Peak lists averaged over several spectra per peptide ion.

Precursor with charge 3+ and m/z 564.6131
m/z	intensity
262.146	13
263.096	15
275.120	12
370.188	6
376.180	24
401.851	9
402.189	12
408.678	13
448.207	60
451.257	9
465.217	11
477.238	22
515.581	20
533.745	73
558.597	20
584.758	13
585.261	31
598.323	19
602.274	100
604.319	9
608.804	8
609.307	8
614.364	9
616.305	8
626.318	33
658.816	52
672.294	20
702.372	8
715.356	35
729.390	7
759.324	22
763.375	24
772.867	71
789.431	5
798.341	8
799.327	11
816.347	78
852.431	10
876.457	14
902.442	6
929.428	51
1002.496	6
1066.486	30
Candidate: FDLLHHLGSSHGESR [99%]
Modified residues: none
Theoretical neutral mass: 1690.8176 Da
Explained intensity: 86%
Backbone bonds with an ion: 12 of 14
Order not shown by the fragments: G12-E13, S14-R15
Matched peaks: 602.274 y11(2+) | 816.347 y8 | 533.745 y10(2+) | 772.867 y14(2+) | 448.207 y4 | 658.816 y12(2+) | 929.428 y9 | 715.356 y13(2+) | 626.318 b5 | 585.261 y5 | 1066.486 y10 | 376.180 b3 | 763.375 b6 | 759.324 y7 | 477.238 y13(3+) | 515.581 y14(3+) | 558.597 parent-H2O(3+) | 672.294 y6 | 598.323 a5 | 263.096 b2 | 876.457 b7 | 408.678 y8(2+) | 262.146 y2 | 275.120 HH internal | 465.217 y9(2+) | 798.341 y8-H2O | 1002.496 b9-H2O

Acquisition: Sample species: Zea mays. The fragments were produced by CID.